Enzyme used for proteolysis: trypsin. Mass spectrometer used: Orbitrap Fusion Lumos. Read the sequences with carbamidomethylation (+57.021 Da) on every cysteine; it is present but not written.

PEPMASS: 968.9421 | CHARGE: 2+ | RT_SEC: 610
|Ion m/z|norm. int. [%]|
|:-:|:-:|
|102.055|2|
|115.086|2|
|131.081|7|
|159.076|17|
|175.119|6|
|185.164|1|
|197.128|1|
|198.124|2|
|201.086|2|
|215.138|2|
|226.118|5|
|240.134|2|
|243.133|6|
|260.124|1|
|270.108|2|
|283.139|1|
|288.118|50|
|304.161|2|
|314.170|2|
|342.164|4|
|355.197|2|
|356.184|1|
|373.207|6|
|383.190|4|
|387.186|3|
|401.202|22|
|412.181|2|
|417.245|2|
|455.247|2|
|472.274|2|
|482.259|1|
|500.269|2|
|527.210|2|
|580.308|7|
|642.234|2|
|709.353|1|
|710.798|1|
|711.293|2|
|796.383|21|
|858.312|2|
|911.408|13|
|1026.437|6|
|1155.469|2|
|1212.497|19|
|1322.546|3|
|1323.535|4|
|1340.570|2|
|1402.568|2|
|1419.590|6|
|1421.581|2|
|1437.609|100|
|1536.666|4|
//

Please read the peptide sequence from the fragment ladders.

For precursor m/z 968.9421 and charge 2+: neutral mass 1935.870 Da.

With water plus a proton (19.018) as the starting point, the y ladder from the C-terminus reads:
y1 175.119: +156.101 = R
y2 304.161: +129.042 = E
y3 417.245: +113.084 = L/I
y4 580.308: +163.063 = Y
y5 709.353: +129.045 = E
y6 796.383: +87.030 = S
y7 911.408: +115.025 = D
y8 1026.437: +115.029 = D
y9 1155.469: +129.032 = E
y10 1212.497: +57.028 = G
y12 1437.609: +225.112 = a gap that could be P + Q
y13 1536.666: +99.057 = V
From the final y ion to the whole peptide (MH+): 400.21 = unidentified residues

b-ion series, N-terminus onward, starting at 1.007 (a proton):
b2 159.076: +158.069 = a gap that could be A + S, or G + T
b3 288.118: +129.042 = E
b4 401.202: +113.084 = L/I
b5 500.269: +99.067 = V

Together the steps give <gap 158.069>ELV<gap 225.112>GEDDSEYLER, with each open stretch written as its mass. L = Leu or Ile.

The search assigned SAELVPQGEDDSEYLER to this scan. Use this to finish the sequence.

158.069: SA, 158.069 by calculation
225.112: PQ, 225.111 by calculation
The peptide's calculated mass is 1935.870 Da.

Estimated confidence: confident
Explained peaks: 1437.609 y12, 288.118 b3, 401.202 b4, 796.383 y6, 1212.497 y10, 159.076 b2, 911.408 y7, 131.081 a2, 580.308 y4, 175.119 y1, 1419.590 y12-H2O, 243.133 internal-EL, 1026.437 y8, 373.207 a4, 226.118 internal-PQ, 1323.535 y11-NH3, 1536.666 y13, 383.190 b4-H2O, 1322.546 y11-H2O, 1155.469 y9, 270.108 b3-H2O, 201.086 internal-AE, 417.245 y3, 500.269 b5, 472.274 a5, 215.138 internal-EL-CO, 198.124 internal-PQ-CO, 314.170 internal-AEL, 527.210 internal-PQGED, 304.161 y2, 102.055 E immonium, 412.181 internal-PQGE, 642.234 internal-PQGEDD, 711.293 y12-NH3²⁺ iso1, 197.128 internal-VP, 710.798 y12-NH3²⁺, 482.259 b5-H2O, 260.124 a3, 709.353 y5, 283.139 internal-PQG